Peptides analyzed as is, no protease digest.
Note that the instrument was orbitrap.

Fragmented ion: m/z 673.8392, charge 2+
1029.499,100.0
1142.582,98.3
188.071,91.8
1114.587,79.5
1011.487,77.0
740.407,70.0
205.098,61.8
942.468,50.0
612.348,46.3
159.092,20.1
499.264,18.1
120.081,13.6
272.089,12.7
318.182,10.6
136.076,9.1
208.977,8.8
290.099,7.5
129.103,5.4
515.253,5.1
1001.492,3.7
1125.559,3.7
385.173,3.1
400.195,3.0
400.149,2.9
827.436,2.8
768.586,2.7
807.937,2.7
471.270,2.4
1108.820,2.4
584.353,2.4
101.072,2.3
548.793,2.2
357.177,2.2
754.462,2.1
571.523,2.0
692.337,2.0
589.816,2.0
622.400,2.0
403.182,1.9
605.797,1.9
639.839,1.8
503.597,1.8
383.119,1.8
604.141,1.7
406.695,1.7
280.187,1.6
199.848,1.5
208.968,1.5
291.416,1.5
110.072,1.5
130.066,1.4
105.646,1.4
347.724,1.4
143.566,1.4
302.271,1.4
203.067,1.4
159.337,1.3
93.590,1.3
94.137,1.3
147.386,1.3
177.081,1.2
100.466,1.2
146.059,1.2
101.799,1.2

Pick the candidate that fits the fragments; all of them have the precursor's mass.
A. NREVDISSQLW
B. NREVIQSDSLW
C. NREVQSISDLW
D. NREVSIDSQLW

B - NREVIQSDSLW. The number of matched b and y ions is 7 for A, 11 for B, 8 for C and 7 for D.

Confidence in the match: confident
Ion assignments: b9 = 1029.499 | b10 = 1142.582 | a10 = 1114.587 | b9-H2O = 1011.487 | b6 = 740.407 | y1 = 205.098 | b8 = 942.468 | b5 = 612.348 | immonium W = 159.092 | b4 = 499.264 | internal SDS-H2O = 272.089 | y2 = 318.182 | internal SDS = 290.099 | b9++ = 515.253 | b10-NH3 = 1125.559 | b3 = 400.195 | b7 = 827.436 | a4 = 471.270 | a5 = 584.353 | immonium Q = 101.072 | internal SDSL = 403.182 | internal SD = 203.067